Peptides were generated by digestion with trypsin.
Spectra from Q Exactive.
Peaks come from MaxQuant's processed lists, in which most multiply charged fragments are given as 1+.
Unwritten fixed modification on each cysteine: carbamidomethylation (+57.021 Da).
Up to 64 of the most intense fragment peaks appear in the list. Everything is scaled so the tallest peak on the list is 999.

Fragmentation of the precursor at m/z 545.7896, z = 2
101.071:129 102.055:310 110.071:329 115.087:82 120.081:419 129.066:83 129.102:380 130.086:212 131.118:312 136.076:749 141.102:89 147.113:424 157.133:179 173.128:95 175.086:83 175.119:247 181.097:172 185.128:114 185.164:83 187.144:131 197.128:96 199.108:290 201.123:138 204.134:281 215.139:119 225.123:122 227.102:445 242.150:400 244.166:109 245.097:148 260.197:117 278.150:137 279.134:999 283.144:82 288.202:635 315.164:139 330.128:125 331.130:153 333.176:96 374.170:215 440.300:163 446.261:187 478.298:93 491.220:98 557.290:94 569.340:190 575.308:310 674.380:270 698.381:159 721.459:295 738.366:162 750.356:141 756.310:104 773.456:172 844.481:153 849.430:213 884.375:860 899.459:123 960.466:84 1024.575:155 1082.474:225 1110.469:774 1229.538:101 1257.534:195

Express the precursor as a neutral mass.
1089.565 Da, which is the difference m/z − 1.00728 multiplied by 2.

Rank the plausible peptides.
LQVTSHFMK
Assignment confidence: 0.99

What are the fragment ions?
* 101.071 = imm. Q
* 110.071 = imm. H
* 120.081 = imm. F
* 129.102 = y1-H2O
* 130.086 = y1-NH3
* 147.113 = y1
* 225.123 = b2-NH3
* 242.150 = b2
* 278.150 = y2
* 750.356 = y6
* 849.430 = y7
* 960.466 = y8-NH3

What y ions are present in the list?
y1, y2, y6 and y7.

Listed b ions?
b2.